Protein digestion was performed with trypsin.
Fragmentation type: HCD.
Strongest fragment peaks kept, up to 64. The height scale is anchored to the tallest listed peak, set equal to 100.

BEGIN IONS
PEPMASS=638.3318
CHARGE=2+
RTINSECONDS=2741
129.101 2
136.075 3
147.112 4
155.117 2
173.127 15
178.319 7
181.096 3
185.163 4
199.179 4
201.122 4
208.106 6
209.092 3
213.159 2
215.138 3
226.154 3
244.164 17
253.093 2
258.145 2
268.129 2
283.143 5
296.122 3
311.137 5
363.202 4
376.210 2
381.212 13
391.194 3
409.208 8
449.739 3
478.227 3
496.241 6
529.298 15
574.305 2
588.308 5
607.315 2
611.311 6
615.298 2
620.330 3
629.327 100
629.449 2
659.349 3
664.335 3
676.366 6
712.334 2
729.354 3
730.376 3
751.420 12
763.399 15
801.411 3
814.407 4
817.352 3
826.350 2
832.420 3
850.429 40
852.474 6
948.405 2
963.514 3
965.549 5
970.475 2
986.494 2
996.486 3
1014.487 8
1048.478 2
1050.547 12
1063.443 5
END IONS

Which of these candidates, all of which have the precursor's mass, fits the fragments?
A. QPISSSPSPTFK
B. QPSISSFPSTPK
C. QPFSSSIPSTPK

Answer: B (QPSISSFPSTPK).

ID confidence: confident
Fragment assignments:
* 129.101 = y1-H2O
* 147.112 = y1
* 173.127 = internal-SI-CO
* 201.122 = internal-SI
* 208.106 = b2-H2O
* 209.092 = b2-NH3
* 226.154 = y2-H2O
* 244.164 = y2
* 296.122 = b3-NH3
* 409.208 = b4-NH3
* 496.241 = b5-NH3
* 529.298 = y5
* 574.305 = y11^2
* 629.327 = prec-H2O^2
* 676.366 = y6
* 729.354 = b7-H2O
* 763.399 = y7
* 832.420 = y8-H2O
* 850.429 = y8
* 963.514 = y9
* 1014.487 = b10-H2O
* 1050.547 = y10